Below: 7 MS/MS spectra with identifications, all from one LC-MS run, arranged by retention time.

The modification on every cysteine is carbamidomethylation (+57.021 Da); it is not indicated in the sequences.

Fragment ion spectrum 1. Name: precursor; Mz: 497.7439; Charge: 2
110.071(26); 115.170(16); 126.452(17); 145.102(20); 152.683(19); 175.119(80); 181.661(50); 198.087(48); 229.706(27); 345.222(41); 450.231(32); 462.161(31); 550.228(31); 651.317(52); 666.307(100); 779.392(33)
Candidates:
* GSALTDSSTR [probable]
Annotated peaks:
666.307 → y6
175.119 → y1
198.087 → b3-H2O
779.392 → y7
450.231 → y4

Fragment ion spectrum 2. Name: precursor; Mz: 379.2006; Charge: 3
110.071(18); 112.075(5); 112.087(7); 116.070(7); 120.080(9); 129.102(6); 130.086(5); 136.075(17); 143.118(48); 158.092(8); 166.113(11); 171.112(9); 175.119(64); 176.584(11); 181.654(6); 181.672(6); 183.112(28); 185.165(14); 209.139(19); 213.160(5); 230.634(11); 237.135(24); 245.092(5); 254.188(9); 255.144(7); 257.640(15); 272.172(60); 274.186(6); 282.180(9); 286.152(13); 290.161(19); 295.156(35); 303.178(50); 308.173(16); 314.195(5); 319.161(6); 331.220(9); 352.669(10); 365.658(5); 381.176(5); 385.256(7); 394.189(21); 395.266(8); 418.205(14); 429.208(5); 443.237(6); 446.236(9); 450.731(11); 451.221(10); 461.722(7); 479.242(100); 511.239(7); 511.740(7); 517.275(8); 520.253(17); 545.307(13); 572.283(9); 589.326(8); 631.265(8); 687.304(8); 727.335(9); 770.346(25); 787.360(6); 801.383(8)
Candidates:
* HVAPDVVDQR [confident]
Annotated peaks:
175.119 → y1
303.178 → y2
237.135 → b2
209.139 → a2
290.161 → b3-H2O
110.071 → imm(H)
520.253 → b5
308.173 → b3
418.205 → y3
286.152 → y2-NH3
158.092 → y1-NH3
517.275 → y4
112.087 → imm(R-NH3)

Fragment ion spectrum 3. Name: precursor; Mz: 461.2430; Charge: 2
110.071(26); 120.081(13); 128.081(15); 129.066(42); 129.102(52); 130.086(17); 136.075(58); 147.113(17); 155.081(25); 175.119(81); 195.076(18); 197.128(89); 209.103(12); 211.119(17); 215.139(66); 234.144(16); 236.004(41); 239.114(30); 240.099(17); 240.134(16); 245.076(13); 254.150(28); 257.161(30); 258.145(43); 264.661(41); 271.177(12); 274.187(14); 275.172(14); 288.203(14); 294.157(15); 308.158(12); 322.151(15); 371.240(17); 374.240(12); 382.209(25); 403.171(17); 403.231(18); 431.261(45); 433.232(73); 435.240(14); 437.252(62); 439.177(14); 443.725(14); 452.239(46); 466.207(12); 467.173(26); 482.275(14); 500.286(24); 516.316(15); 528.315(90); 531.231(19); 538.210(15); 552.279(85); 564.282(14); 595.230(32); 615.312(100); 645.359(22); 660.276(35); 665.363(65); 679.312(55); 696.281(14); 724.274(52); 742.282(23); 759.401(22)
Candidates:
* QQIDYVR [confident]
Annotated peaks:
552.279 → y4
175.119 → y1
665.363 → y5
437.252 → y3
136.075 → imm(Y)
452.239 → prec-H2O²⁺
257.161 → y2-NH3
239.114 → b2-H2O
240.099 → b2-NH3
274.187 → y2
Probably co-isolated: EM[Oxidation]AHAGELPGVQK (3+), giving y1 147.113, y2 275.172, y3 374.240, y4 431.261, y5 528.315, b7 742.282

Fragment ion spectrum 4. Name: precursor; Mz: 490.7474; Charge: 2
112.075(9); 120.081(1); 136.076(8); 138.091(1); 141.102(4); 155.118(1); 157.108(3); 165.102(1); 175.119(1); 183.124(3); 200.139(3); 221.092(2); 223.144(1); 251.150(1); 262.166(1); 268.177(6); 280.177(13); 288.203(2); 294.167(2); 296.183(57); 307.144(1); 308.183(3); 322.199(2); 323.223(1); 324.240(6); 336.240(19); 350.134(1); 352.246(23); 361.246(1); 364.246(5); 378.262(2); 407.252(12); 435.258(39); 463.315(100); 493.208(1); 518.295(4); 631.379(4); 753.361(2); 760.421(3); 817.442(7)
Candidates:
* NIFIGECK [probable]
Annotated peaks:
200.139 → a2
753.361 → y6
120.081 → imm(F)
493.208 → y4
307.144 → y2
Probably co-isolated: YGELTELR (2+), giving y1 175.119, b2 221.092, y2 288.203, b3 350.134, y4 518.295, y5 631.379, y6 760.421, y7 817.442

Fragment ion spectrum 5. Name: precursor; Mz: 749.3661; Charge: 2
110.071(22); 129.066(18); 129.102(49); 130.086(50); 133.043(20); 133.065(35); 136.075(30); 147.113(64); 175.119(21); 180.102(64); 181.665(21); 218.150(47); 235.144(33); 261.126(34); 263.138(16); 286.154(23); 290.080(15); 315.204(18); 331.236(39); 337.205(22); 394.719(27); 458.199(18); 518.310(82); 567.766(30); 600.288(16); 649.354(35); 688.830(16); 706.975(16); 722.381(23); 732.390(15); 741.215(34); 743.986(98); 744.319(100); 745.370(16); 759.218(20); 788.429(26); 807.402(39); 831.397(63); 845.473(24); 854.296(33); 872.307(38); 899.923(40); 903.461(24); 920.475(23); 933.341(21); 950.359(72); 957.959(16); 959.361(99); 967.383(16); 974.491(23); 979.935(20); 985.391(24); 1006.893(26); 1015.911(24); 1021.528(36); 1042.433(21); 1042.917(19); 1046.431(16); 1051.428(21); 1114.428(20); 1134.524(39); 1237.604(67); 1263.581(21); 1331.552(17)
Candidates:
* LM[Oxidation]SETLSSDPVFR [confident]
Annotated peaks:
518.310 → y4
1237.604 → y11
807.402 → y7
1021.528 → y9
261.126 → b2
903.461 → y8-NH3
920.475 → y8
175.119 → y1
Probably co-isolated: ECCHGDLLECADDRADLAK (3+), giving y1 147.113, y2 218.150, b2 290.080, y3 331.236, b6 759.218, y7 788.429, b7 872.307, y9 974.491, b8 985.391, b9 1114.428, y10 1134.524

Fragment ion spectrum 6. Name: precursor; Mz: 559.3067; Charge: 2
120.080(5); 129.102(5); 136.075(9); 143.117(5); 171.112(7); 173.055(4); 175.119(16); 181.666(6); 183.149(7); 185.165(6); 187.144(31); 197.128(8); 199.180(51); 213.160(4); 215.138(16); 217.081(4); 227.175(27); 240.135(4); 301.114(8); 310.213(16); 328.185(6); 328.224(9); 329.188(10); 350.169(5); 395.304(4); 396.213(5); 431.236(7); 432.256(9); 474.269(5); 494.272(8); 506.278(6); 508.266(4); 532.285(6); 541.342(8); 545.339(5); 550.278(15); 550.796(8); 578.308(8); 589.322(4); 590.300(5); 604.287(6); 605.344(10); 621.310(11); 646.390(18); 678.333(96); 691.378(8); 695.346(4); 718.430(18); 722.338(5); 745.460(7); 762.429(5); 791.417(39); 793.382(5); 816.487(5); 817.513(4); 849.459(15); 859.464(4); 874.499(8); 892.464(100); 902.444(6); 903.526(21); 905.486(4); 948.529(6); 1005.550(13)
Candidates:
* DGAGVLVVMTR [probable]
Annotated peaks:
718.430 → y6
175.119 → y1
605.344 → y5
301.114 → b4
550.796 → prec-NH3²⁺
506.278 → y4
173.055 → b2
Probably co-isolated: LTSAVTLLSGR (2+), giving b2 215.138, y4 432.256, y5 545.339, y6 646.390, y7 745.460, y8 816.487, y9 903.526

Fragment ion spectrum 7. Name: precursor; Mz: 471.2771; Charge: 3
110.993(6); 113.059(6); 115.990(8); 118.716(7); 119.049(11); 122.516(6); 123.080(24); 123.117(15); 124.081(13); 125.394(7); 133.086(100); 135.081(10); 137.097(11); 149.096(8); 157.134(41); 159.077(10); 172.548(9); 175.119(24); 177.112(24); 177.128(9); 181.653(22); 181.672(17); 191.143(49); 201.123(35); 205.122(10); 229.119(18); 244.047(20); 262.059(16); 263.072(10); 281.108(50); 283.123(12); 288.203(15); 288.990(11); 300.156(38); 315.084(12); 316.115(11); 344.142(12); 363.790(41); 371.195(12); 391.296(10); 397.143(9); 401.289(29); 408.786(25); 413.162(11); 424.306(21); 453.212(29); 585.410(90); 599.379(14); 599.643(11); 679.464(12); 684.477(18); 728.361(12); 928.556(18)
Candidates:
* ALDALDEVIALIR [confident]
Annotated peaks:
585.410 → y5
157.134 → a2
300.156 → b3
401.289 → y3
175.119 → y1
684.477 → y6
928.556 → y8
288.203 → y2
371.195 → b4

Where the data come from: The material is from Mycobacterium tuberculosis H37Rv. The study uses induction of the ribosome-stalling toxin VapC4 in Mycobacterium tuberculosis to find newly synthesized proteins and help annotate open reading frames. A vapC4 expression plasmid was induced (or not) with anhydrotetracycline in a parental strain and a vapBC4 deletion strain, and nascent proteins were labelled and enriched. Digestion protease: trypsin. Instrument used: Orbitrap Eclipse.